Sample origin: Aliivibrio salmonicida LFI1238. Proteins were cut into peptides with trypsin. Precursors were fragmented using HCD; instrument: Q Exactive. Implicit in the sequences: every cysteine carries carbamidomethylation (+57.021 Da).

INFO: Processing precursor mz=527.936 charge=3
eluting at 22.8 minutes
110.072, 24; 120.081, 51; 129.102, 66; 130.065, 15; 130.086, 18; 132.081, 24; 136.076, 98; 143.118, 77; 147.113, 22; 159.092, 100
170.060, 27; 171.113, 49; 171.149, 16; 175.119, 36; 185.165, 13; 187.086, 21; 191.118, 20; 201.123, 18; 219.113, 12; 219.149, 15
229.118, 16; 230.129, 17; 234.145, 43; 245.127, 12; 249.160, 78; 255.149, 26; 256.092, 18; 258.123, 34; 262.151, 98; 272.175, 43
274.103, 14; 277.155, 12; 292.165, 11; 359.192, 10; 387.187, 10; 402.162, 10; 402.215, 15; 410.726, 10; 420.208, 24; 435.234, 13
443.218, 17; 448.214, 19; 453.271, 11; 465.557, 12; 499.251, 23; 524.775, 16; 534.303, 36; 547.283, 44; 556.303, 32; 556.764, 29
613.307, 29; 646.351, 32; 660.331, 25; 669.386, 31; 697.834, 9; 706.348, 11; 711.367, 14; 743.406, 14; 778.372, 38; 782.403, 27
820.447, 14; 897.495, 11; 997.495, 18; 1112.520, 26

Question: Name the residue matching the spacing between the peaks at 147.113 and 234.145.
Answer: A difference of 87.032 is observed; it matches serine (S), residue mass 87.032.

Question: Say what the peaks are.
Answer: [(147.113, "y1"), (234.145, "y2"), (420.208, "y4"), (711.367, "y6"), (782.403, "y7"), (997.495, "y9"), (499.251, "y9²⁺"), (1112.520, "y10"), (556.764, "y10²⁺"), (613.307, "y11²⁺"), (706.348, "y12²⁺"), (171.113, "b2"), (129.102, "y1-H2O"), (130.086, "y1-NH3"), (697.834, "y12-NH3²⁺"), (143.118, "a2"), (256.092, "int. GES-H2O"), (274.103, "int. GES"), (402.162, "int. DSQA"), (136.076, "imm(Y)"), (159.092, "imm(W)")]

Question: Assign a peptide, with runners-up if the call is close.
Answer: VAWLDSQAYKGESK (99%)
Probable second peptide in the scan: KRPFYQIVVADSR, 3+, precursor 526.96. Ions: y1 175.119, y2 262.151, y4 448.214, y5 547.283, y6 646.351, b6 820.447